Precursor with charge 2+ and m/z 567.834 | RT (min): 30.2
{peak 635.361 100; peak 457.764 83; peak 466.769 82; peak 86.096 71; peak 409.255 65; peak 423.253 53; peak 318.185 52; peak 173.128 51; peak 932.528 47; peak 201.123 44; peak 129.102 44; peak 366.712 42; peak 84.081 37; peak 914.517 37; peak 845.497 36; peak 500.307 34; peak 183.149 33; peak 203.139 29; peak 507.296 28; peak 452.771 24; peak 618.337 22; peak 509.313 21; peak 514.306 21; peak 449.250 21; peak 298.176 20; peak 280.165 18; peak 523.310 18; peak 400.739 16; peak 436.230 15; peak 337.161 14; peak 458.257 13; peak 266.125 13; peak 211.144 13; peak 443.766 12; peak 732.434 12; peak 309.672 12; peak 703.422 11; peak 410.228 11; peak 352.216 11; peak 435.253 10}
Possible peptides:
1) KAVAHQPISIA 99%
Modifications: none; Molecular formula: C51H87N15O14; Precursor neutral mass: 1133.653 Da; Cleavage: one end was not made by the enzyme
Assignments: imm K-NH3 at 84.08, imm L/I at 86.10, IS-CO internal at 173.13, PI-CO internal at 183.15, IS internal at 201.12, y2 at 203.14, PI internal at 211.14, HQ internal at 266.13, PIS-H2O internal at 280.17, PIS internal at 298.18, b6-NH3²⁺ at 309.67, b6²⁺ at 318.19, AHQ internal at 337.16, b7²⁺ at 366.71, b8²⁺ at 423.25, VAHQ internal at 436.23, b9-H2O²⁺ at 457.76, b9-NH3²⁺ at 458.26, b9²⁺ at 466.77, y5 at 500.31, b10-H2O²⁺ at 514.31, b10²⁺ at 523.31, b6-NH3 at 618.34, b6 at 635.36, b8 at 845.50, b9-H2O at 914.52, b9 at 932.53

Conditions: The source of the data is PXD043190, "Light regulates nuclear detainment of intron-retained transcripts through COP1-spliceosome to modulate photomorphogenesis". The sample under study is from Arabidopsis thaliana. Sample conditions: genotype: DCS2 overexpression (YFP tag); treatment: immunoprecipitation bait DCS2 (YFP tag). The protein sample was treated with trypsin for digestion. For these measurements the instrument was Orbitrap Fusion and fragmentation was done by HCD.